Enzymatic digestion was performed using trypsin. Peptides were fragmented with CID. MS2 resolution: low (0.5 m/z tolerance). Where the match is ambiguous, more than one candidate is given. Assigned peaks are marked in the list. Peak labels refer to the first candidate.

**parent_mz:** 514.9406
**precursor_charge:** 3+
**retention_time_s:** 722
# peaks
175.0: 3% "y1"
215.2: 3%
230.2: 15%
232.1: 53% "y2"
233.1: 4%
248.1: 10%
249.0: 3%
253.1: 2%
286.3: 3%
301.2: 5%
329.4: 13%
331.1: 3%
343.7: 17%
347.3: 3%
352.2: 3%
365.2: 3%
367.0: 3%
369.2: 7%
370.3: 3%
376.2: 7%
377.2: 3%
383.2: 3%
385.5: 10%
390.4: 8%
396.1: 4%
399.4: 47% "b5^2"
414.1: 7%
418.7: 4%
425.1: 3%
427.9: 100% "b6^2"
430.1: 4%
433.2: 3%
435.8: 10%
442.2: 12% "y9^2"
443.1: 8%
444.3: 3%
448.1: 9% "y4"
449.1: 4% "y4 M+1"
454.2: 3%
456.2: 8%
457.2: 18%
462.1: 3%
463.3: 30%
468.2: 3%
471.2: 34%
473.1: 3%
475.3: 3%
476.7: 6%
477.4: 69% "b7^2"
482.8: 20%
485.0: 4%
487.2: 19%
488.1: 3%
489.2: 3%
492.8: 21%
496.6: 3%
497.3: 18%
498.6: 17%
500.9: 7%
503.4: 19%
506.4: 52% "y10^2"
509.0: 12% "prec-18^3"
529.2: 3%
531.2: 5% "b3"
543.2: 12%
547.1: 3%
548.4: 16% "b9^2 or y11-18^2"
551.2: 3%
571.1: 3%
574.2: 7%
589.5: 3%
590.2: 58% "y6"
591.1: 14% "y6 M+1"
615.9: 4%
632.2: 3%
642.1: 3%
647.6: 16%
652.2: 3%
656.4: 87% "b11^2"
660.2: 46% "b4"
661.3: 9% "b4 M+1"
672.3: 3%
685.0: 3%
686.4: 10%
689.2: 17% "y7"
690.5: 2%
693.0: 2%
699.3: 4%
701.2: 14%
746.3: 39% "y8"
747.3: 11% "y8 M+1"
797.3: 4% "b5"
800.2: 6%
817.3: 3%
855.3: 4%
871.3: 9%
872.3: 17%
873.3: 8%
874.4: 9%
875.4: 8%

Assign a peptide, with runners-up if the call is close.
{"[TMT6plex]-SLTEHGVAATDGR": "99%"}

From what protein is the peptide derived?
Multiple PDZ domain protein (MPDZ, O75970), residues 1510 to 1522.

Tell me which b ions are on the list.
b3, b4, b5, b6, b7 and b11.

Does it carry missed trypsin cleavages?
Zero missed sites.